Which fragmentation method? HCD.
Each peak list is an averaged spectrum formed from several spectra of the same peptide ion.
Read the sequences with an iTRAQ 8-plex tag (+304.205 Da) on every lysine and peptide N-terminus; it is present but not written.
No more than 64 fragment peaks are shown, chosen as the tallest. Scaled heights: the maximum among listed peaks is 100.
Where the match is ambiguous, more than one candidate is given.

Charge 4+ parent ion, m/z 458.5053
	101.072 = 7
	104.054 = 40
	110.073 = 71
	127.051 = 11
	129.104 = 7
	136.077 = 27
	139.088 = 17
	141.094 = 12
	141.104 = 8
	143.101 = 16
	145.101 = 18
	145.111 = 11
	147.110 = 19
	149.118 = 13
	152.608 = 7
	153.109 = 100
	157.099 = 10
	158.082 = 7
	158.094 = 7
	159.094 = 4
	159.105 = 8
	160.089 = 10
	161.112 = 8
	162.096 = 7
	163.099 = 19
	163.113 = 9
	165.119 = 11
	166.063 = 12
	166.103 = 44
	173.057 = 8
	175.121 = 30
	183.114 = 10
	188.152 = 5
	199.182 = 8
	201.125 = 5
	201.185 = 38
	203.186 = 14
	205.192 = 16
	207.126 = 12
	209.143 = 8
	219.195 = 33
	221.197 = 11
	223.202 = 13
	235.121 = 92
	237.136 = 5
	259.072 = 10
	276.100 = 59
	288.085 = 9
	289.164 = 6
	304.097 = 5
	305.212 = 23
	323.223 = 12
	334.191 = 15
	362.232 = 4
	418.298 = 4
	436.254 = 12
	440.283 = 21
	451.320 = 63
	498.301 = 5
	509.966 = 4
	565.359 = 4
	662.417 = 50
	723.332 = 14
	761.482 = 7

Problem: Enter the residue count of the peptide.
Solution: The peptide is 11 residues long.

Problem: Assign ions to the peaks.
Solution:
104.054: immonium M
110.073: immonium H
288.085: internal GDD
305.212: cleaved tag
334.191: internal PHV
436.254: b1+
451.320: y1+
498.301: y6++
565.359: y2+
662.417: y3+
723.332: b4+
761.482: y4+

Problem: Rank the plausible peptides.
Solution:
#1 MGDDIPHVPNK, 99%

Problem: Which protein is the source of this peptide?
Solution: Aconitate hydratase B (acnB, P36683), residues 257 to 267.